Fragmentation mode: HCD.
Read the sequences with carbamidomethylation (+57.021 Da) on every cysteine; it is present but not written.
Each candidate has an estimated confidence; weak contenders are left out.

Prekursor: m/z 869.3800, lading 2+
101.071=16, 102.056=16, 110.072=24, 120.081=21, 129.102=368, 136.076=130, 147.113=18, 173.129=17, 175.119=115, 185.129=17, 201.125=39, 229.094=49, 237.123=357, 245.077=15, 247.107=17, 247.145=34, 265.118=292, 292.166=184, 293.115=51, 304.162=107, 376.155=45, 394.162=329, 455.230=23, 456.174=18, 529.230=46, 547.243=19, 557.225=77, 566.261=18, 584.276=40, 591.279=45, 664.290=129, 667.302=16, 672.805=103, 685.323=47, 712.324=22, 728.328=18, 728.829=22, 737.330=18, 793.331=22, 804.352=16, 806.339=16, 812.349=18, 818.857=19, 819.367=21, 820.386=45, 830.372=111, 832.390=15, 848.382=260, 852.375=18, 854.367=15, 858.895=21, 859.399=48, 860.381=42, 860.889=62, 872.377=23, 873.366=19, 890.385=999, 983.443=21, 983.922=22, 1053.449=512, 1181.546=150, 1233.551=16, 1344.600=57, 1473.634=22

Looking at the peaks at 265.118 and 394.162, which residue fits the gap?
With a residue mass of 129.043, glutamate (E) matches the gap of 129.044.

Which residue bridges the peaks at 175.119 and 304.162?
Observed 129.043, residue mass 129.043, matched to glutamate (E).

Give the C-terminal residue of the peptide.
Arginine, written R.

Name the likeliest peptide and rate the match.
TYEYKYPEGSSEER (confidence 0.99)

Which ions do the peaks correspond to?
y1 (175.119); y2 (304.162); y6 (664.290); y7 (793.331); y8 (890.385); y9 (1053.449); y10 (1181.546); y10^2+ (591.279); y11 (1344.600); y11^2+ (672.805); y12 (1473.634); y12^2+ (737.330); y13^2+ (818.857); b2 (265.118); b3 (394.162); b4 (557.225); b5 (685.323); b6 (848.382); y8-H2O (872.377); y8-NH3 (873.366); y12-H2O^2+ (728.328); b2-H2O (247.107); b3-H2O (376.155); b5-H2O (667.302); b6-H2O (830.372); b8-NH3^2+ (529.230); a2 (237.123); a6 (820.386); p-H2O^2+ (860.381); internal YK (292.166); internal YE (293.115); internal YKY (455.230); internal YEY (456.174); internal YEYK (584.276); immonium E (102.056); immonium Y (136.076); y12-H2O^2+ iso1 (728.829); p-H2O^2+ iso1 (860.889)

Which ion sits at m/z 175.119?
m/z: 175.119 | Ion: y1 | Description: the last residue (R), charge 1+

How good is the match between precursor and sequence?
The theoretical value, m/z 869.3838, yields a relative error of -4.3 ppm.